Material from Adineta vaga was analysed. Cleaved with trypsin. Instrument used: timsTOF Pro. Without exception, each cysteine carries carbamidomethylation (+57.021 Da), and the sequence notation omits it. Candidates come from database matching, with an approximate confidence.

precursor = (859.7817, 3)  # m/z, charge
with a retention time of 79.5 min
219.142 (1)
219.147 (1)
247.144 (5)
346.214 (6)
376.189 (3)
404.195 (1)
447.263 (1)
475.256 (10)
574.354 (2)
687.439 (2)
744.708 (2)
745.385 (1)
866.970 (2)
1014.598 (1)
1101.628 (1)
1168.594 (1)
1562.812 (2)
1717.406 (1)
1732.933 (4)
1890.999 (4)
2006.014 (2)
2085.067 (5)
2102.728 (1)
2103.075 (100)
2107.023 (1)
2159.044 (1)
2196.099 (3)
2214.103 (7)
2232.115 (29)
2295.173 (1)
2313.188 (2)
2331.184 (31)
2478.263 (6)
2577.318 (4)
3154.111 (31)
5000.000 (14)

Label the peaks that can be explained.
574.354 y5; 687.439 y6 +L; 1014.598 y9 +NNV; 1101.628 y10 +S; 1562.812 y14; 1732.933 y16 +GL; 866.970 y16^2; 1890.999 y18 +GT; 2006.014 y19 +D; 2103.075 y20 +P; 2232.115 y21 +E; 744.708 y21^3; 2331.184 y22 +V; 2478.263 y23 +F; 247.144 b2 +VF; 346.214 b3 +V; 475.256 b4 +E; 2085.067 y20-H2O; 2214.103 y21-H2O; 2313.188 y22-H2O; 219.147 a2; 447.263 a4; 2577.318 parent; 376.189 internal FVE

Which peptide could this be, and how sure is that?
VFVEPDGTGLTCSLSNNVLDAIKK - almost certain